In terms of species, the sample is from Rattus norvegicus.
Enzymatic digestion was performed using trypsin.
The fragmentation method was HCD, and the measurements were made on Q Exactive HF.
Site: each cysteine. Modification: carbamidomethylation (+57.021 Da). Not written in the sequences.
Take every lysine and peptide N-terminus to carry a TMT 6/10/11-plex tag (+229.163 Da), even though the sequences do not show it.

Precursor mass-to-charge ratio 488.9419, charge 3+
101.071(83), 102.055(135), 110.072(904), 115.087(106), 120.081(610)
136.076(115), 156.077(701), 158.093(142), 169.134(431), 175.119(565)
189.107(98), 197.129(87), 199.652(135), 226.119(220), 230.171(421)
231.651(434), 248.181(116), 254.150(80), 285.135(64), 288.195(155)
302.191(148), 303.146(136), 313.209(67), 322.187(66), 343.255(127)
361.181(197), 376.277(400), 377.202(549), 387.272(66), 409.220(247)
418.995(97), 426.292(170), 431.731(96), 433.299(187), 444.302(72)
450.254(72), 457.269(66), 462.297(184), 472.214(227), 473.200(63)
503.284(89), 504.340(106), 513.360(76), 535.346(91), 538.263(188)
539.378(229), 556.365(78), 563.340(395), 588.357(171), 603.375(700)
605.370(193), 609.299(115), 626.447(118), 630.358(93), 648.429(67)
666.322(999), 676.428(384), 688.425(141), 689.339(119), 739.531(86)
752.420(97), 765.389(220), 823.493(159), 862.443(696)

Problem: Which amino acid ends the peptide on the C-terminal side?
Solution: R, arginine.

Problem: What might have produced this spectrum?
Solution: M(ox)ILPVGAESFR
Posterior probability: 99%

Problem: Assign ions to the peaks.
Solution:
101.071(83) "none", 102.055(135) "E immonium", 110.072(904) "none", 115.087(106) "none", 120.081(610) "F immonium"
136.076(115) "none", 156.077(701) "none", 158.093(142) "y1-NH3+", 169.134(431) "none", 175.119(565) "y1+"
189.107(98) "none", 197.129(87) "none", 199.652(135) "none", 226.119(220) "none", 230.171(421) "cleaved tag"
231.651(434) "none", 248.181(116) "none", 254.150(80) "int PVG", 285.135(64) "none", 288.195(155) "none"
302.191(148) "none", 303.146(136) "none", 313.209(67) "none", 322.187(66) "y2+", 343.255(127) "none"
361.181(197) "none", 376.277(400) "none", 377.202(549) "none", 387.272(66) "none", 409.220(247) "y3+"
418.995(97) "none", 426.292(170) "b2-CH4SO+", 431.731(96) "none", 433.299(187) "none", 444.302(72) "none"
450.254(72) "none", 457.269(66) "none", 462.297(184) "a2+", 472.214(227) "none", 473.200(63) "none"
503.284(89) "none", 504.340(106) "none", 513.360(76) "none", 535.346(91) "none", 538.263(188) "y4+"
539.378(229) "b3-CH4SO+", 556.365(78) "none", 563.340(395) "none", 588.357(171) "none", 603.375(700) "b3+"
605.370(193) "none", 609.299(115) "y5+", 626.447(118) "none", 630.358(93) "none", 648.429(67) "none"
666.322(999) "y6+", 676.428(384) "none", 688.425(141) "none", 689.339(119) "none", 739.531(86) "none"
752.420(97) "none", 765.389(220) "y7+", 823.493(159) "none", 862.443(696) "y8+"

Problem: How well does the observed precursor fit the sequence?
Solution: Calculated m/z: 488.9409; error: +2.0 ppm.

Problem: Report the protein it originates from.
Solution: Gamma-enolase (Eno2, P07323), residues 169 to 179.

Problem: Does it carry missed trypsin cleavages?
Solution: No, none.

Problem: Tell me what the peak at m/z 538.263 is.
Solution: Peak m/z 538.263 -> y4+: the last 4 residues (ESFR), charge 1+.